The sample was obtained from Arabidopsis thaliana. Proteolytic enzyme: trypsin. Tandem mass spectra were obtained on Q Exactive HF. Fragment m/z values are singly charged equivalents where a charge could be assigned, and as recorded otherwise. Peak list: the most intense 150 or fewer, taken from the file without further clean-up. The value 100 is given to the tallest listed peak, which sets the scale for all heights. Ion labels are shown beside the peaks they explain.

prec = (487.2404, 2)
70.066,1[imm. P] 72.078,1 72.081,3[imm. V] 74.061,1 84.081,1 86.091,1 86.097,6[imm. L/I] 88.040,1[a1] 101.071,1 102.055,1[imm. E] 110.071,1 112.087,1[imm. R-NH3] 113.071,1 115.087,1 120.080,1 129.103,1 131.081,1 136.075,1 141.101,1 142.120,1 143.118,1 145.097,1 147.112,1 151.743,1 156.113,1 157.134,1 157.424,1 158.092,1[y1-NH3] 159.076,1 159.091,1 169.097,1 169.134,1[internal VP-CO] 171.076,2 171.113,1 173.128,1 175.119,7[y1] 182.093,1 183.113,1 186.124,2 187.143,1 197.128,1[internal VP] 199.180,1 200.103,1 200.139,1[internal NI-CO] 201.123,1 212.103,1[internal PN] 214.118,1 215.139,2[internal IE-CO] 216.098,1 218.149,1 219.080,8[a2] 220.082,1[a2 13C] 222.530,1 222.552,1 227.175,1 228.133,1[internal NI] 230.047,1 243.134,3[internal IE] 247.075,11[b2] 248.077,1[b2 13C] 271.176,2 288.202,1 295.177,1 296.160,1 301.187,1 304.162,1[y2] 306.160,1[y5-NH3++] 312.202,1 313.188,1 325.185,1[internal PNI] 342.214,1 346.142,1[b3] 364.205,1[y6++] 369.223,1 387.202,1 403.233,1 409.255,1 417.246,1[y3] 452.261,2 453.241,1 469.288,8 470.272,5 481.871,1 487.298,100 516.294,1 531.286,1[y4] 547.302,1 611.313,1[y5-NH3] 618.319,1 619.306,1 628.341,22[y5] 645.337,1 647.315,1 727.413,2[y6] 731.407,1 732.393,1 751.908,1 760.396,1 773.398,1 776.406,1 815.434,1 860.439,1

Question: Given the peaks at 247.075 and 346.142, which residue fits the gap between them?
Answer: The difference is 99.067, which corresponds to valine (V), residue mass 99.068.

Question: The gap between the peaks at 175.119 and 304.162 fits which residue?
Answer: The two peaks differ by 129.043; this matches glutamate (E), residue mass 129.043.

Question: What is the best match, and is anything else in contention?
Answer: DMVPNIER - 0.99

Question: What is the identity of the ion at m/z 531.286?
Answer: m/z 531.286 is due to y4, that is, the last 4 residues (NIER), charge 1+.